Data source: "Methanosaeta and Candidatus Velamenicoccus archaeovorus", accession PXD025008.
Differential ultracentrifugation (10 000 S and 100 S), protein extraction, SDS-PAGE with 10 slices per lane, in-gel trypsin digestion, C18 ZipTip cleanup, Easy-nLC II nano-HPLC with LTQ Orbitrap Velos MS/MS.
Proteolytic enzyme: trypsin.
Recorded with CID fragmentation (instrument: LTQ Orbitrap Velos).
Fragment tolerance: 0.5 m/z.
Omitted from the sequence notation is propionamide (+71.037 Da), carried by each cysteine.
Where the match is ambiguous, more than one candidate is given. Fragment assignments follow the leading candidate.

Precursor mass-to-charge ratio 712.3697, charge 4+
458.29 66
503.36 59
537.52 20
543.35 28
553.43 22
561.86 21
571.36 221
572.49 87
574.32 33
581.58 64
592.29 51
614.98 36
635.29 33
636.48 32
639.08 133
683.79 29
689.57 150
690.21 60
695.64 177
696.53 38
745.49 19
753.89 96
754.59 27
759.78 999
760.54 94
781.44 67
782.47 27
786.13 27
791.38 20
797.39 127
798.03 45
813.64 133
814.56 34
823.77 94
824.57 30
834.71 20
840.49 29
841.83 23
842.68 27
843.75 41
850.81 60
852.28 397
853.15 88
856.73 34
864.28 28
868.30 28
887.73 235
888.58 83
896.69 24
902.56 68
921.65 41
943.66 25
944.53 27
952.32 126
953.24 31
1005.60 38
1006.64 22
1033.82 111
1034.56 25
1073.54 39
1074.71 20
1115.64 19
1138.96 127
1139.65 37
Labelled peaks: 745.49 = y7, 1005.60 = y9 +PY, 639.08 = y11 2+ +DR, 695.64 = y12 2+ +I, 823.77 = y14 2+ +QQ, 852.28 = y15 2+ +G, 887.73 = y16 2+ +A, 952.32 = y17 2+ +E, 1033.82 = y18 2+ +Y, 689.57 = y18 3+, 1138.96 = y20 2+ +PI, 797.39 = y21 3+ +I, 458.29 = b5, 571.36 = b6 +I, 781.44 = b8 +PI, 944.53 = b9 +Y, 1073.54 = b10 +E, 921.65 = b17 2+, 759.78 = y13 2+ or y20 3+, 572.49 = b6 iso1, 782.47 = b8 iso1, 1006.64 = y9 iso1, 1074.71 = b10 iso1
Best match: AADAEIPIYEAGQQIDRPYTEIGVVK
Confidence: 99%
Runners-up: none
PTMs: none
Elemental formula: C127H200N32O42
Precursor error: -0.0 ppm
Matched intensity: 66%
Backbone bonds with an ion: 11 of 25
Measured neutral mass: 2845.450 Da
Order not shown by the fragments: A1-E5, P7-I8, D16-R17, P18-Y19, T20-K26